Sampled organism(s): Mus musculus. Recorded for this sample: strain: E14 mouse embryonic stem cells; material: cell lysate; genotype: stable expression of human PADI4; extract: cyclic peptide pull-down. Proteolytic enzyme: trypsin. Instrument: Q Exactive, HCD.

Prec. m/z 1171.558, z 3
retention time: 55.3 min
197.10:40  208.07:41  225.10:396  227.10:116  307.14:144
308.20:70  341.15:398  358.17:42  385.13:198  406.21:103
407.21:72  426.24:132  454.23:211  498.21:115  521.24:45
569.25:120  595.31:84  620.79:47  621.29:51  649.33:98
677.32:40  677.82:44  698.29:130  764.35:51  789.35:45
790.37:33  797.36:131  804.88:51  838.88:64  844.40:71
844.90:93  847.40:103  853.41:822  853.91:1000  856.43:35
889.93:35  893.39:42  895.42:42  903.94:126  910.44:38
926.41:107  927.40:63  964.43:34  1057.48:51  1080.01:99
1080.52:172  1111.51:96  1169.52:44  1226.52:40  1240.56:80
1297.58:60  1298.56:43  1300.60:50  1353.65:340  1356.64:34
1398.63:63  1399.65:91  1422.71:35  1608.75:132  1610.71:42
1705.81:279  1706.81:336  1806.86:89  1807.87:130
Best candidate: SHC[+57.0215]IAEVEKDAIPENLPPLTADFAEDKDVC[+57.0215]K as its M+1 isotope 85%; another sequence or form 15%
Modified residues: carbamidomethylation on C3 and carbamidomethylation on C30
Formula: C151H239N39O53S2
From protein: Albumin (ALB, P02769)
Neutral mass: 3511.652 Da (M+1 peak)
Marked peaks: 853.91 [y15^2+i], 853.41 [y15^2], 341.15 [internal-PEN], 225.10 [b2], 1353.65 [b12], 1706.81 [y15+i], 1705.81 [y15], 454.23 [internal-IPEN], 385.13 [b3], 1080.52 [y19^2+i], 307.14 [y2], 1608.75 [y14], 797.36 [b7], 698.29 [b6], 1807.87 [b16+i], 903.94 [b16^2], 569.25 [b5], 227.10 [internal-PE], 498.21 [b4], 926.41 [b8], 406.21 [y3], 847.40 [b15^2], 1080.01 [y19^2], 649.33 [y5], 1111.51 [y9], 844.90 [y15-17^2], 1806.86 [b16], 595.31 [internal-PPLTAD], 1240.56 [b11], 844.40 [y15-18^2], 308.20 [internal-LPP], 838.88 [b15-17^2], 1398.63 [y12], 1297.58 [y11], 764.35 [y6], 804.88 [y14^2], 620.79 [b11^2], 521.24 [y4], 677.82 [b12^2+i], 1169.52 [b10], 893.39 [y7], 895.42 [b16-17^2], 1226.52 [y10], 677.32 [b12^2], 197.10 [a2], 964.43 [y8], 790.37 [b14^2]